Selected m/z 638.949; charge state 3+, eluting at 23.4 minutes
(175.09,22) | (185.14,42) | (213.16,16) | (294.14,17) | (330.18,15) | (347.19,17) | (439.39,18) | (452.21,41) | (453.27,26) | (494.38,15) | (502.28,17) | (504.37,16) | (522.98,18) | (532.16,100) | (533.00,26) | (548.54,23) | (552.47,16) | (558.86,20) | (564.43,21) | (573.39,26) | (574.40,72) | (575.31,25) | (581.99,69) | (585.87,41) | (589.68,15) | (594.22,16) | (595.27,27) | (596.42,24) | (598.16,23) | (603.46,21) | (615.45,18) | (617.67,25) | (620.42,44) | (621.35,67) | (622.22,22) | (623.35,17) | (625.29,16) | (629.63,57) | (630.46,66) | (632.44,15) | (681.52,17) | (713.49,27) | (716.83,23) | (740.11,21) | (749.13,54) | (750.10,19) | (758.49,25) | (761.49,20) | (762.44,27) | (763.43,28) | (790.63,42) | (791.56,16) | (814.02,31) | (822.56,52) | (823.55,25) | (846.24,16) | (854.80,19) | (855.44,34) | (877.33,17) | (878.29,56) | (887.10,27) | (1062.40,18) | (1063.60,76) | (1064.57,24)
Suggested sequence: AAEM(+15.99)ATEHLEENAAHM(+15.99)K 90%
Chemical formula: C77H123N23O30S2
Theoretical neutral mass: 1913.8248 Da
Share of listed intensity explained: 13%
Cleavages seen: 8 of 16
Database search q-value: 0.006
Observed mass: 1913.825 Da
Stretches of unproven order: T6-E7, H8-N12, A14-H15, M16-K17
Assignments:
y2+: 294.14
y4+: 502.28
y5+: 573.39
y10++: 598.16
y12++: 713.49
y13++: 749.13
y14++: 822.56
y15++: 887.10

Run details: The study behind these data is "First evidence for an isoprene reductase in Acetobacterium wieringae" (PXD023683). Protein digestion was performed with trypsin. The mass spectrometer used was Orbitrap Fusion Lumos, with HCD as the fragmentation method. Expect fragment mass errors of up to 0.5 m/z.